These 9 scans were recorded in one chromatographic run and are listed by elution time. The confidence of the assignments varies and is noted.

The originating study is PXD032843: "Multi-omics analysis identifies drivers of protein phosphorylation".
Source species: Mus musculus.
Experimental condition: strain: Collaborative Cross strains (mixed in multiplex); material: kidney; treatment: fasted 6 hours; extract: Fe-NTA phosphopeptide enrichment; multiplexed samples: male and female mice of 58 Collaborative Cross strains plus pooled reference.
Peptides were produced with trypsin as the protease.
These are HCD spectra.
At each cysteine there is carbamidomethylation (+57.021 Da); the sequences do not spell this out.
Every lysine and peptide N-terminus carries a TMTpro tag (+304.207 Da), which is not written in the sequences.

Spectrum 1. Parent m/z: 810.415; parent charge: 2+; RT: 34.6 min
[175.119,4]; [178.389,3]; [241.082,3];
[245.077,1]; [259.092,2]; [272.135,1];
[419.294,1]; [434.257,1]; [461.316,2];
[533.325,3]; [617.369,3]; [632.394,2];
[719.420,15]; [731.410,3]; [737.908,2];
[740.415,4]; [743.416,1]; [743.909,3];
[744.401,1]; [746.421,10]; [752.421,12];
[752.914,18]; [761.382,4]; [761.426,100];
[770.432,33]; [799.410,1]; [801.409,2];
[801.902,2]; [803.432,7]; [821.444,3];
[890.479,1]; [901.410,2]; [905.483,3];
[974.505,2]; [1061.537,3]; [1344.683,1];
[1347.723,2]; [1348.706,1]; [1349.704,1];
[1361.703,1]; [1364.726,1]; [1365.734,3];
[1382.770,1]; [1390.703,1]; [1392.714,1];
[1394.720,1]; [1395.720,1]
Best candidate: RSS(ph)ADFGLLNR
Estimated confidence: favoured
Runners-up: RS(ph)SADFGLLNR (outside chance)
The site of the modification is ambiguous.
Labelled peaks (best match):
[175.119,4] = y1+; [178.389,3] = ?; [241.082,3] = ?;
[245.077,1] = ?; [259.092,2] = ?; [272.135,1] = y2-NH3+;
[419.294,1] = ?; [434.257,1] = ?; [461.316,2] = b1+;
[533.325,3] = ?; [617.369,3] = b3-H3PO4+; [632.394,2] = ?;
[719.420,15] = y6+; [731.410,3] = ?; [737.908,2] = ?;
[740.415,4] = ?; [743.416,1] = ?; [743.909,3] = ?;
[744.401,1] = ?; [746.421,10] = ?; [752.421,12] = ?;
[752.914,18] = ?; [761.382,4] = ?; [761.426,100] = precursor-H3PO4++;
[770.432,33] = ?; [799.410,1] = ?; [801.409,2] = precursor-H2O++;
[801.902,2] = precursor-NH3++; [803.432,7] = b5-H3PO4+; [821.444,3] = ?;
[890.479,1] = ?; [901.410,2] = b5+; [905.483,3] = y8+;
[974.505,2] = y9-H3PO4+; [1061.537,3] = y10-H3PO4+; [1344.683,1] = ?;
[1347.723,2] = b10-H3PO4+; [1348.706,1] = b10-H3PO4+ isotope; [1349.704,1] = b10-H3PO4+ 2nd isotope;
[1361.703,1] = ?; [1364.726,1] = ?; [1365.734,3] = ?;
[1382.770,1] = ?; [1390.703,1] = ?; [1392.714,1] = ?;
[1394.720,1] = ?; [1395.720,1] = ?

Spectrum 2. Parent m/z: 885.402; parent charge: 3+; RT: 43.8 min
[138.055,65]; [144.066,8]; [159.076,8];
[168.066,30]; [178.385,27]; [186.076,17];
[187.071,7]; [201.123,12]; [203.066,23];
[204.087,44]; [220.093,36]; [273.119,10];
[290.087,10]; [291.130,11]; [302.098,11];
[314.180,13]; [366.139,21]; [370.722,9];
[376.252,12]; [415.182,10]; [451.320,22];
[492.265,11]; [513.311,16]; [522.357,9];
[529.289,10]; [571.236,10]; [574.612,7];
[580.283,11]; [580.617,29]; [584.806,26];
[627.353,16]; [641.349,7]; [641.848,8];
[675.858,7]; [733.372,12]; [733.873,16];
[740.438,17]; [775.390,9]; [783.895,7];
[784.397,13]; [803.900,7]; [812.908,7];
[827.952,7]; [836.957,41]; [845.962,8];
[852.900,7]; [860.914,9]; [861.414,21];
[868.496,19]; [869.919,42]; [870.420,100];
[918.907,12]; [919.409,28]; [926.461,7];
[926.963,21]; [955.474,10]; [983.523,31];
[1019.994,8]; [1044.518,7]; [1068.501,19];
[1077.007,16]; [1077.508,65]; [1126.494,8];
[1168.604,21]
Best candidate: AHNLQDGQLS(ph)DTGDLGEDIASN
Estimated confidence: secure
Monoisotopic mass: 2653.1829 Da
Order not shown by the fragments: G7-Q8, S10-D14, L15-I19, S21-N22
Labelled peaks:
[138.055,65] = ?; [144.066,8] = ?; [159.076,8] = ?;
[168.066,30] = ?; [178.385,27] = ?; [186.076,17] = ?;
[187.071,7] = ?; [201.123,12] = ?; [203.066,23] = y2-NH3+;
[204.087,44] = ?; [220.093,36] = y2+; [273.119,10] = y3-H2O+;
[290.087,10] = ?; [291.130,11] = y3+; [302.098,11] = GED internal;
[314.180,13] = b3++; [366.139,21] = ?; [370.722,9] = b4++;
[376.252,12] = b1+; [415.182,10] = DLGE internal; [451.320,22] = ?;
[492.265,11] = b6++; [513.311,16] = b2+; [522.357,9] = ?;
[529.289,10] = ?; [571.236,10] = ?; [574.612,7] = ?;
[580.283,11] = ?; [580.617,29] = ?; [584.806,26] = b8++;
[627.353,16] = b3+; [641.349,7] = b9++; [641.848,8] = b9++ isotope;
[675.858,7] = b10-H3PO4++; [733.372,12] = b11-H3PO4++; [733.873,16] = b11-H3PO4++ isotope;
[740.438,17] = b4+; [775.390,9] = ?; [783.895,7] = b12-H3PO4++;
[784.397,13] = b12-H3PO4++ isotope; [803.900,7] = ?; [812.908,7] = ?;
[827.952,7] = ?; [836.957,41] = ?; [845.962,8] = ?;
[852.900,7] = ?; [860.914,9] = ?; [861.414,21] = ?;
[868.496,19] = b5+; [869.919,42] = b14-H3PO4++; [870.420,100] = ?;
[918.907,12] = b14++; [919.409,28] = ?; [926.461,7] = b15-H3PO4++;
[926.963,21] = ?; [955.474,10] = ?; [983.523,31] = b6+;
[1019.994,8] = ?; [1044.518,7] = ?; [1068.501,19] = ?;
[1077.007,16] = b18-H3PO4++; [1077.508,65] = ?; [1126.494,8] = ?;
[1168.604,21] = b8+

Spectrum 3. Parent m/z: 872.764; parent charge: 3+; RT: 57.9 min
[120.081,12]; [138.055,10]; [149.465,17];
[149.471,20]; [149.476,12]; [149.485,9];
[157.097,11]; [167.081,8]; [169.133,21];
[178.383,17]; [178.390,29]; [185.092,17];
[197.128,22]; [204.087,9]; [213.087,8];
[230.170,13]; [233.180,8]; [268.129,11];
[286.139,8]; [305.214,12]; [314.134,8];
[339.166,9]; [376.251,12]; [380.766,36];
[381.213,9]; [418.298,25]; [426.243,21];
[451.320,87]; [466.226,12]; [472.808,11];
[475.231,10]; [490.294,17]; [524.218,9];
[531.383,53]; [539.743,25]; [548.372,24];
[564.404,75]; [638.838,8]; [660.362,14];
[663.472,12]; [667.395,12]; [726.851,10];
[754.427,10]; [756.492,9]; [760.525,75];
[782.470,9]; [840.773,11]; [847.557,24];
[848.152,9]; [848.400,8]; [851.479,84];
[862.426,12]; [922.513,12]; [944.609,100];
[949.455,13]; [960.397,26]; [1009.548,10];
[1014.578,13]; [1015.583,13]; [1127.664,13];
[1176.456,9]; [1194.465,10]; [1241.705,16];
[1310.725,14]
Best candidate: ANS(ph)TSDSM(ox)FTETPSPVLK
Estimated confidence: uncertain
Runners-up: ANST(ph)SDSM(ox)FTETPSPVLK (outside chance); ANSTS(ph)DSM(ox)FTETPSPVLK (outside chance)
The site of the modification is ambiguous.
Labelled peaks (best match):
[120.081,12] = imm(F); [138.055,10] = ?; [149.465,17] = ?;
[149.471,20] = ?; [149.476,12] = ?; [149.485,9] = ?;
[157.097,11] = PS-CO internal; [167.081,8] = PS-H2O internal; [169.133,21] = PV-CO internal;
[178.383,17] = ?; [178.390,29] = ?; [185.092,17] = PS internal;
[197.128,22] = PV internal; [204.087,9] = ?; [213.087,8] = ?;
[230.170,13] = ?; [233.180,8] = ?; [268.129,11] = TPS-H2O internal;
[286.139,8] = TPS internal; [305.214,12] = whole tag; [314.134,8] = ?;
[339.166,9] = ?; [376.251,12] = b1+; [380.766,36] = y4++;
[381.213,9] = PSPV internal; [418.298,25] = ?; [426.243,21] = ?;
[451.320,87] = y1+; [466.226,12] = ?; [472.808,11] = y6++;
[475.231,10] = ?; [490.294,17] = b2+; [524.218,9] = ?;
[531.383,53] = ?; [539.743,25] = ?; [548.372,24] = ?;
[564.404,75] = y2+; [638.838,8] = ?; [660.362,14] = b4-H3PO4+;
[663.472,12] = y3+; [667.395,12] = ?; [726.851,10] = ?;
[754.427,10] = ?; [756.492,9] = ?; [760.525,75] = y4+;
[782.470,9] = ?; [840.773,11] = ?; [847.557,24] = y5+;
[848.152,9] = ?; [848.400,8] = ?; [851.479,84] = ?;
[862.426,12] = b6-H3PO4+; [922.513,12] = ?; [944.609,100] = y6+;
[949.455,13] = b7-H3PO4+; [960.397,26] = b6+; [1009.548,10] = ?;
[1014.578,13] = ?; [1015.583,13] = ?; [1127.664,13] = ?;
[1176.456,9] = b8-H2O+; [1194.465,10] = b8+; [1241.705,16] = ?;
[1310.725,14] = ?

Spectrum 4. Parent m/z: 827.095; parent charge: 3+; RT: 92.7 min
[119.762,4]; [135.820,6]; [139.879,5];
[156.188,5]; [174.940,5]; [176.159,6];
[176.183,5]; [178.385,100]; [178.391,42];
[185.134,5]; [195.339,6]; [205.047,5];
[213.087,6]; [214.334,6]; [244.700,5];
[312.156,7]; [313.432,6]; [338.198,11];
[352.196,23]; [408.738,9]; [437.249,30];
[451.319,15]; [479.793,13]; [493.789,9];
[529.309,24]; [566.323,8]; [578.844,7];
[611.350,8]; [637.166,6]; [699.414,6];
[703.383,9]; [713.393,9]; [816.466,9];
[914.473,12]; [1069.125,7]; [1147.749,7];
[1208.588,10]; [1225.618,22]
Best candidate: GFGHIGIAVPDVYS(ph)ACK
Estimated confidence: secure
Monoisotopic mass: 2478.2628 Da
Order not shown by the fragments: G1-G3, P10-A15
Labelled peaks:
[119.762,4] = ?; [135.820,6] = ?; [139.879,5] = ?;
[156.188,5] = ?; [174.940,5] = ?; [176.159,6] = ?;
[176.183,5] = ?; [178.385,100] = ?; [178.391,42] = ?;
[185.134,5] = ?; [195.339,6] = ?; [205.047,5] = ?;
[213.087,6] = ?; [214.334,6] = ?; [244.700,5] = ?;
[312.156,7] = VPD internal; [313.432,6] = ?; [338.198,11] = ?;
[352.196,23] = b4++; [408.738,9] = b5++; [437.249,30] = b6++;
[451.319,15] = y1+; [479.793,13] = ?; [493.789,9] = b7++;
[529.309,24] = b8++; [566.323,8] = b3+; [578.844,7] = b9++;
[611.350,8] = y2+; [637.166,6] = ?; [699.414,6] = ?;
[703.383,9] = b4+; [713.393,9] = ?; [816.466,9] = b5+;
[914.473,12] = y5-H3PO4+; [1069.125,7] = ?; [1147.749,7] = ?;
[1208.588,10] = ?; [1225.618,22] = y8-H3PO4+

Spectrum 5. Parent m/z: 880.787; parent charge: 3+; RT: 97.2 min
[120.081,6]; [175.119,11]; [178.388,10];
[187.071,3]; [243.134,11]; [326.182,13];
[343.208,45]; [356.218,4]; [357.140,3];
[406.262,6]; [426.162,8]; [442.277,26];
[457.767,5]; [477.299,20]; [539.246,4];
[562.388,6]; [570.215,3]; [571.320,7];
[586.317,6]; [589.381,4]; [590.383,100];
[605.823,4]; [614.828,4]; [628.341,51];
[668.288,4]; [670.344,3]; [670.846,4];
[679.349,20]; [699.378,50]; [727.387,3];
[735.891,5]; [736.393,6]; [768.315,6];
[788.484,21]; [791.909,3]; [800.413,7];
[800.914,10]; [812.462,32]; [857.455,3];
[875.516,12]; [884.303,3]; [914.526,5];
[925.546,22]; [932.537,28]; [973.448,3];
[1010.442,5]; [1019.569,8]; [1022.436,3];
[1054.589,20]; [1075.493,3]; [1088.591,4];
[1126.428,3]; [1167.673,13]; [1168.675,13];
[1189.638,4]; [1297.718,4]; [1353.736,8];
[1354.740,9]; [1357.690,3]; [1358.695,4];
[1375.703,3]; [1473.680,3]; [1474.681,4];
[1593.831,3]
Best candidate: TALPTSGSS(ph)TGELELLAGEVPAR
Estimated confidence: favoured
Runners-up: TALPTSGSST(ph)GELELLAGEVPAR (outside chance)
The site of the modification is ambiguous.
Labelled peaks (best match):
[120.081,6] = ?; [175.119,11] = y1+; [178.388,10] = ?;
[187.071,3] = GE internal; [243.134,11] = EL internal; [326.182,13] = y3-NH3+;
[343.208,45] = y3+; [356.218,4] = LEL internal; [357.140,3] = ?;
[406.262,6] = b1+; [426.162,8] = ?; [442.277,26] = y4+;
[457.767,5] = ?; [477.299,20] = b2+; [539.246,4] = ?;
[562.388,6] = a3+; [570.215,3] = ?; [571.320,7] = y5+;
[586.317,6] = ?; [589.381,4] = ?; [590.383,100] = b3+;
[605.823,4] = ?; [614.828,4] = ?; [628.341,51] = y6+;
[668.288,4] = ?; [670.344,3] = ?; [670.846,4] = ?;
[679.349,20] = ?; [699.378,50] = y7+; [727.387,3] = ?;
[735.891,5] = ?; [736.393,6] = ?; [768.315,6] = ?;
[788.484,21] = b5+; [791.909,3] = ?; [800.413,7] = ?;
[800.914,10] = ?; [812.462,32] = y8+; [857.455,3] = ?;
[875.516,12] = b6+; [884.303,3] = ?; [914.526,5] = b7-H2O+;
[925.546,22] = y9+; [932.537,28] = b7+; [973.448,3] = ?;
[1010.442,5] = ?; [1019.569,8] = b8+; [1022.436,3] = ?;
[1054.589,20] = y10+; [1075.493,3] = ?; [1088.591,4] = b9-H3PO4+;
[1126.428,3] = ?; [1167.673,13] = y11+; [1168.675,13] = y11+ isotope;
[1189.638,4] = b10-H3PO4+; [1297.718,4] = ?; [1353.736,8] = y13+;
[1354.740,9] = y13+ isotope; [1357.690,3] = ?; [1358.695,4] = ?;
[1375.703,3] = b12-H3PO4+; [1473.680,3] = b12+; [1474.681,4] = b12+ isotope;
[1593.831,3] = ?

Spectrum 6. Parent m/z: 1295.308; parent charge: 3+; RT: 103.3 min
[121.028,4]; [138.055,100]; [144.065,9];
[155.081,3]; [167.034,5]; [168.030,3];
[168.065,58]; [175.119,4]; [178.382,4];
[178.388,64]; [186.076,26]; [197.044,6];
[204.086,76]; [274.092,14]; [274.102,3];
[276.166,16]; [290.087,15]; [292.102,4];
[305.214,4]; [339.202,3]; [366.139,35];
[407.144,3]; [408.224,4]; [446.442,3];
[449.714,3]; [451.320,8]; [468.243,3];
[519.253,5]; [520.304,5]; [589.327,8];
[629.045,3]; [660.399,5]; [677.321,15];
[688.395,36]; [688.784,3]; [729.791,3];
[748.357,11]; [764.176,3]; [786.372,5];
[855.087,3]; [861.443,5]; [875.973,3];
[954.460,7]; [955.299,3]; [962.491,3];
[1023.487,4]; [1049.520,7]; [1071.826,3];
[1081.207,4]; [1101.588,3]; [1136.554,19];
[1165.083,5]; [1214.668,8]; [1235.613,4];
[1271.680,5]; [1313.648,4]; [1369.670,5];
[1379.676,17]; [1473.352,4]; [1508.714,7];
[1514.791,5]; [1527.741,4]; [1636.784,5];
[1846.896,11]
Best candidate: SQS(ph)VPASTGLGWGPGLGTPLQEGSVSSTLAGTQDTR
Estimated confidence: probable
Monoisotopic mass: 3882.8961 Da
Order not shown by the fragments: S1-Q2, S3-V4, P5-A6, S7-G11, G13-L20, G23-S24, G31-T32, Q33-D34
Labelled peaks:
[121.028,4] = ?; [138.055,100] = ?; [144.065,9] = ?;
[155.081,3] = ?; [167.034,5] = ?; [168.030,3] = ?;
[168.065,58] = ?; [175.119,4] = y1+; [178.382,4] = ?;
[178.388,64] = ?; [186.076,26] = ?; [197.044,6] = ?;
[204.086,76] = ?; [274.092,14] = ?; [274.102,3] = EGS internal;
[276.166,16] = y2+; [290.087,15] = ?; [292.102,4] = ?;
[305.214,4] = whole tag; [339.202,3] = PLQ internal; [366.139,35] = ?;
[407.144,3] = ?; [408.224,4] = ?; [446.442,3] = ?;
[449.714,3] = ?; [451.320,8] = ?; [468.243,3] = PLQE internal;
[519.253,5] = y4+; [520.304,5] = b2+; [589.327,8] = b3-H3PO4+;
[629.045,3] = ?; [660.399,5] = ?; [677.321,15] = y6+;
[688.395,36] = b4-H3PO4+; [688.784,3] = ?; [729.791,3] = ?;
[748.357,11] = y7+; [764.176,3] = ?; [786.372,5] = b4+;
[855.087,3] = ?; [861.443,5] = y8+; [875.973,3] = ?;
[954.460,7] = b6+; [955.299,3] = ?; [962.491,3] = y9+;
[1023.487,4] = b7-H2O+; [1049.520,7] = y10+; [1071.826,3] = ?;
[1081.207,4] = ?; [1101.588,3] = b9-H3PO4+; [1136.554,19] = y11+;
[1165.083,5] = y24++; [1214.668,8] = b10-H3PO4+; [1235.613,4] = y12+;
[1271.680,5] = b11-H3PO4+; [1313.648,4] = ?; [1369.670,5] = b11+;
[1379.676,17] = y14+; [1473.352,4] = ?; [1508.714,7] = y15+;
[1514.791,5] = b13-H3PO4+; [1527.741,4] = ?; [1636.784,5] = y16+;
[1846.896,11] = ?

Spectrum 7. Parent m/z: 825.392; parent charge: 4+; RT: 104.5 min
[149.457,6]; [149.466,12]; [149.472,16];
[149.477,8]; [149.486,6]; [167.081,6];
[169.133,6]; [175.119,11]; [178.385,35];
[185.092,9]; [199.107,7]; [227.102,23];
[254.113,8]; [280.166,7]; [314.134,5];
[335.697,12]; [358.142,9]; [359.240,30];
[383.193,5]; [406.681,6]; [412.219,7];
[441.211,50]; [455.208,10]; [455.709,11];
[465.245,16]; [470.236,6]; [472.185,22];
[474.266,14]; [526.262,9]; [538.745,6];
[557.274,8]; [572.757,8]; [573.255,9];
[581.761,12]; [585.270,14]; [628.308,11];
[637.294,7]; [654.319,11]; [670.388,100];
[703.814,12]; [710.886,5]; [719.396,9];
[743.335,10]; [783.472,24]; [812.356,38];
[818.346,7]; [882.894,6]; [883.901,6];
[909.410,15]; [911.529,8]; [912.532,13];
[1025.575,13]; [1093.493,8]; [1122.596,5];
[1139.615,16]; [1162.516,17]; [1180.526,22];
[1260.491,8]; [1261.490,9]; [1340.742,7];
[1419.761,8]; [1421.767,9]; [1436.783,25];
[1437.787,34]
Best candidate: CYDS(ph)PPSSPEMNIPSLNNQLPVDAIR
Estimated confidence: secure
Monoisotopic mass: 3297.5372 Da
Order not shown by the fragments: S4-I13, P14-L16, P21-V22, A24-I25
Labelled peaks:
[149.457,6] = ?; [149.466,12] = ?; [149.472,16] = ?;
[149.477,8] = ?; [149.486,6] = ?; [167.081,6] = PS-H2O internal;
[169.133,6] = ?; [175.119,11] = y1+; [178.385,35] = ?;
[185.092,9] = PS internal; [199.107,7] = PE-CO internal; [227.102,23] = PE internal;
[254.113,8] = ?; [280.166,7] = ?; [314.134,5] = SPE internal;
[335.697,12] = y6++; [358.142,9] = PEM internal; [359.240,30] = y3+;
[383.193,5] = PVDA internal; [406.681,6] = ?; [412.219,7] = NIPS internal;
[441.211,50] = ?; [455.208,10] = ?; [455.709,11] = ?;
[465.245,16] = b1+; [470.236,6] = LNNQ internal; [472.185,22] = PEMN internal;
[474.266,14] = y4+; [526.262,9] = PSLNN internal; [538.745,6] = ?;
[557.274,8] = ?; [572.757,8] = ?; [573.255,9] = ?;
[581.761,12] = ?; [585.270,14] = PEMNI internal; [628.308,11] = b2+;
[637.294,7] = ?; [654.319,11] = PSLNNQ internal; [670.388,100] = y6+;
[703.814,12] = ?; [710.886,5] = ?; [719.396,9] = ?;
[743.335,10] = b3+; [783.472,24] = y7+; [812.356,38] = b4-H3PO4+;
[818.346,7] = ?; [882.894,6] = ?; [883.901,6] = ?;
[909.410,15] = b5-H3PO4+; [911.529,8] = y8+; [912.532,13] = ?;
[1025.575,13] = y9+; [1093.493,8] = b7-H3PO4+; [1122.596,5] = y10-NH3+;
[1139.615,16] = y10+; [1162.516,17] = ?; [1180.526,22] = b8-H3PO4+;
[1260.491,8] = b8-H2O+; [1261.490,9] = b8-H2O+ isotope; [1340.742,7] = ?;
[1419.761,8] = y13-NH3+; [1421.767,9] = ?; [1436.783,25] = y13+;
[1437.787,34] = y13+ isotope

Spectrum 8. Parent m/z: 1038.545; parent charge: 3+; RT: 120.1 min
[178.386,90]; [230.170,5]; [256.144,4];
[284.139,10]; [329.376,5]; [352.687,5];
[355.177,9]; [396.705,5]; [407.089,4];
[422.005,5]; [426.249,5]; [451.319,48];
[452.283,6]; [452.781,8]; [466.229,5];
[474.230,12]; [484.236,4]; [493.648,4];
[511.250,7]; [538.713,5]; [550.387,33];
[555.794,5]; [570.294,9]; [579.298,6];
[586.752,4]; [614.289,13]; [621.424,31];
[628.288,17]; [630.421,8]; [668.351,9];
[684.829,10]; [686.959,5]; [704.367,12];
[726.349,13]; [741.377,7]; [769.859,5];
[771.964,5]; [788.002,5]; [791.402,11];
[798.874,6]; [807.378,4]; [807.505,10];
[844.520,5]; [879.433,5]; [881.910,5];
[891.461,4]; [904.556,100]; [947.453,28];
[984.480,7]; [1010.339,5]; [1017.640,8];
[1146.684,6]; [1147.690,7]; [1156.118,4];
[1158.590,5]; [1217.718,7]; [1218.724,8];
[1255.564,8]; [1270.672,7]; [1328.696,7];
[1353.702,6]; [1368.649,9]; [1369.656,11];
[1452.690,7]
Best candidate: FHDSSS(ph)PLLTSGPSVAELPWAVK
Estimated confidence: favoured
Runners-up: FHDSS(ph)SPLLTSGPSVAELPWAVK (outside chance)
The site of the modification is ambiguous.
Labelled peaks (best match):
[178.386,90] = ?; [230.170,5] = ?; [256.144,4] = PW-CO internal;
[284.139,10] = PW internal; [329.376,5] = ?; [352.687,5] = b3++;
[355.177,9] = PWA internal; [396.705,5] = ?; [407.089,4] = ?;
[422.005,5] = ?; [426.249,5] = ?; [451.319,48] = y1+;
[452.283,6] = b1+; [452.781,8] = y5++; [466.229,5] = ?;
[474.230,12] = b6-H3PO4++; [484.236,4] = PSVAE internal; [493.648,4] = ?;
[511.250,7] = ?; [538.713,5] = ?; [550.387,33] = y2+;
[555.794,5] = ?; [570.294,9] = ?; [579.298,6] = b8-H3PO4++;
[586.752,4] = ?; [614.289,13] = ?; [621.424,31] = y3+;
[628.288,17] = b8++; [630.421,8] = ?; [668.351,9] = ?;
[684.829,10] = b9++; [686.959,5] = ?; [704.367,12] = b3+;
[726.349,13] = b10-H2O++; [741.377,7] = ?; [769.859,5] = b11-H2O++;
[771.964,5] = ?; [788.002,5] = ?; [791.402,11] = b4+;
[798.874,6] = ?; [807.378,4] = b12++; [807.505,10] = y4+;
[844.520,5] = ?; [879.433,5] = ?; [881.910,5] = ?;
[891.461,4] = ?; [904.556,100] = y5+; [947.453,28] = b6-H3PO4+;
[984.480,7] = b16++; [1010.339,5] = ?; [1017.640,8] = y6+;
[1146.684,6] = y7+; [1147.690,7] = y7+ isotope; [1156.118,4] = ?;
[1158.590,5] = ?; [1217.718,7] = y8+; [1218.724,8] = y8+ isotope;
[1255.564,8] = b8+; [1270.672,7] = b9-H3PO4+; [1328.696,7] = ?;
[1353.702,6] = ?; [1368.649,9] = b9+; [1369.656,11] = b9+ isotope;
[1452.690,7] = ?

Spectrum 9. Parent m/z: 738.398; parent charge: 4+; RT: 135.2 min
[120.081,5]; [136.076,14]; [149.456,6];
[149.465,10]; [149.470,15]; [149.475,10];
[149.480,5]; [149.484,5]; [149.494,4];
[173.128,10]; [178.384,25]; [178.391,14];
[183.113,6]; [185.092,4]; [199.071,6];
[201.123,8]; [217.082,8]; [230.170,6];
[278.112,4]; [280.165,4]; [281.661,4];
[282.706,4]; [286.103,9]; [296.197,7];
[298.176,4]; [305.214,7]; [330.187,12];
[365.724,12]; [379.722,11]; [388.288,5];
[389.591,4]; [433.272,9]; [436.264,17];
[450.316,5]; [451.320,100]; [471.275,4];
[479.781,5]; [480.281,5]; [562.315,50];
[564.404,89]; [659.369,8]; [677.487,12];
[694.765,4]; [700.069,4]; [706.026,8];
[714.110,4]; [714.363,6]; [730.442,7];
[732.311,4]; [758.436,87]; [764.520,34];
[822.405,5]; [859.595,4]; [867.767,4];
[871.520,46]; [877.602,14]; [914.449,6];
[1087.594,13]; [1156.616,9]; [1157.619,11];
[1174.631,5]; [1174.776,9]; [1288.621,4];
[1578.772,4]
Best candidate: QEPVISESYNGST(ph)PSILSLIK
Estimated confidence: favoured
Runners-up: QEPVISESYNGS(ph)TPSILSLIK (outside chance)
The site of the modification is ambiguous.
Labelled peaks (best match):
[120.081,5] = ?; [136.076,14] = imm(Y); [149.456,6] = ?;
[149.465,10] = ?; [149.470,15] = ?; [149.475,10] = ?;
[149.480,5] = ?; [149.484,5] = ?; [149.494,4] = ?;
[173.128,10] = IS-CO internal; [178.384,25] = ?; [178.391,14] = ?;
[183.113,6] = IS-H2O internal; [185.092,4] = PS internal; [199.071,6] = SE-H2O internal;
[201.123,8] = IS internal; [217.082,8] = SE internal; [230.170,6] = ?;
[278.112,4] = YN internal; [280.165,4] = PSI-H2O internal; [281.661,4] = ?;
[282.706,4] = y2++; [286.103,9] = ?; [296.197,7] = ?;
[298.176,4] = PSI internal; [305.214,7] = whole tag; [330.187,12] = ?;
[365.724,12] = ?; [379.722,11] = ?; [388.288,5] = ?;
[389.591,4] = ?; [433.272,9] = b1+; [436.264,17] = ?;
[450.316,5] = ?; [451.320,100] = y1+; [471.275,4] = ?;
[479.781,5] = ?; [480.281,5] = ?; [562.315,50] = b2+;
[564.404,89] = y2+; [659.369,8] = b3+; [677.487,12] = y3+;
[694.765,4] = ?; [700.069,4] = ?; [706.026,8] = ?;
[714.110,4] = ?; [714.363,6] = ?; [730.442,7] = a4+;
[732.311,4] = ?; [758.436,87] = b4+; [764.520,34] = y4+;
[822.405,5] = ?; [859.595,4] = y5-H2O+; [867.767,4] = ?;
[871.520,46] = b5+; [877.602,14] = y5+; [914.449,6] = ?;
[1087.594,13] = b7+; [1156.616,9] = b8-H2O+; [1157.619,11] = b8-H2O+ isotope;
[1174.631,5] = b8+; [1174.776,9] = y8+; [1288.621,4] = ?;
[1578.772,4] = b12-NH3+